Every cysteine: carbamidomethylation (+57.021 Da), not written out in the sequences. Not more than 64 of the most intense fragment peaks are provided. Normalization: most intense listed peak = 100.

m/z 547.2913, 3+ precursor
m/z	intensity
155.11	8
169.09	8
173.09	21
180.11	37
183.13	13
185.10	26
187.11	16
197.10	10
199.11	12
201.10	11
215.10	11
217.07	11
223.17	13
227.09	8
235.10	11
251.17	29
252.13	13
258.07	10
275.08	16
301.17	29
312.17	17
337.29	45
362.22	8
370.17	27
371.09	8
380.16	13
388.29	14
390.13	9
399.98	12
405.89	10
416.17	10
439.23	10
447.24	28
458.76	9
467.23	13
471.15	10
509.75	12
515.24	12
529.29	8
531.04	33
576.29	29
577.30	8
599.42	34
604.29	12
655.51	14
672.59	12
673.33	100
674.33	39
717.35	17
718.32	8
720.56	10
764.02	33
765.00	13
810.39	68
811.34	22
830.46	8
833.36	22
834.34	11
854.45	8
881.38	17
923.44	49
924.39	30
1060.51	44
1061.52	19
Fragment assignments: 173.09 (a2); 183.13 (b2-H2O); 185.10 (y1); 201.10 (b2); 312.17 (b3-H2O); 337.29 (y5²⁺); 405.89 (y6²⁺); 416.17 (b7²⁺); 447.24 (y3); 531.04 (y8²⁺); 576.29 (y4); 577.30 (y4 isotope); 599.42 (y9²⁺); 673.33 (y5); 674.33 (y5 isotope); 717.35 (b6); 718.32 (b6 isotope); 720.56 (y11²⁺); 764.02 (y12²⁺); 810.39 (y6); 811.34 (y6 isotope); 830.46 (b7); 923.44 (y7); 924.39 (y7 isotope); 1060.51 (y8); 1061.52 (y8 isotope)
Top hit: LSEIHHLHPEYVR[+10.0083]
Conf.: secure, 99%
Lower-ranked matches: none
Precursor error: +0.9 ppm; Share of listed intensity explained: 59%; Bonds covered: 10 of 12; Taxon: Homo sapiens; Measured neutral mass: 1638.852 Da

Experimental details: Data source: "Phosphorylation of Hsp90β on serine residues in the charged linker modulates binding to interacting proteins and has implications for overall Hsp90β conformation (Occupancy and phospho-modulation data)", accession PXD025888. Species of origin: Homo sapiens. Data were collected on Orbitrap Fusion. Expect fragment mass errors of up to 0.5 m/z.